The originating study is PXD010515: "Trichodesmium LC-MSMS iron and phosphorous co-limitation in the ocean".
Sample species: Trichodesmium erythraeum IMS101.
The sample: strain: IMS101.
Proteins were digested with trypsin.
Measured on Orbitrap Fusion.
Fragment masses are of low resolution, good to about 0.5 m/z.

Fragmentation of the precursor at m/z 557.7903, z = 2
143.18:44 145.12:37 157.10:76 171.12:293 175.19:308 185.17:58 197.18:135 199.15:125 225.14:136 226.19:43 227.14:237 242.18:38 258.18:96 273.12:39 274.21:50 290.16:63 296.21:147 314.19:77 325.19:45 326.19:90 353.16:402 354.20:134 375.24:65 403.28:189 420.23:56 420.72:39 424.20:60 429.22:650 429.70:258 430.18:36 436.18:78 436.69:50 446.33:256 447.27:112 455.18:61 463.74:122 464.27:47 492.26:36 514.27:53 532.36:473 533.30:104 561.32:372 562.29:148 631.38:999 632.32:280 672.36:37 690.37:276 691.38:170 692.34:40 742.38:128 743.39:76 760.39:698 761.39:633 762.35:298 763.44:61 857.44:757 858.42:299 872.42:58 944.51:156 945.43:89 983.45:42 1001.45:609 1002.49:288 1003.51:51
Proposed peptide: IGSPEVEIDR
Posterior probability: 99%
Calculated mass: 1113.5666 Da
Intensity explained: 57%
Bonds covered: 9 of 9
From protein: 3-deoxy-D-arabinoheptulosonate-7-phosphate synthase (Tery_0171, Q11A11)
Location: 7-16
Protein's organism: Trichodesmium erythraeum
Measured neutral mass: 1113.566 Da
Labelled peaks: 175.19 (y1) | 290.16 (y2) | 403.28 (y3) | 532.36 (y4) | 631.38 (y5) | 760.39 (y6) | 857.44 (y7) | 429.22 (y7 2+) | 944.51 (y8) | 1001.45 (y9) | 171.12 (b2) | 258.18 (b3) | 157.10 (y1-H2O) | 273.12 (y2-NH3) | 514.27 (y4-H2O) | 742.38 (y6-H2O) | 463.74 (y8-H2O 2+) | 983.45 (y9-H2O) | 143.18 (a2) | 533.30 (y4 13C) | 632.32 (y5 13C) | 858.42 (y7 13C) | 945.43 (y8 13C) | 1002.49 (y9 13C)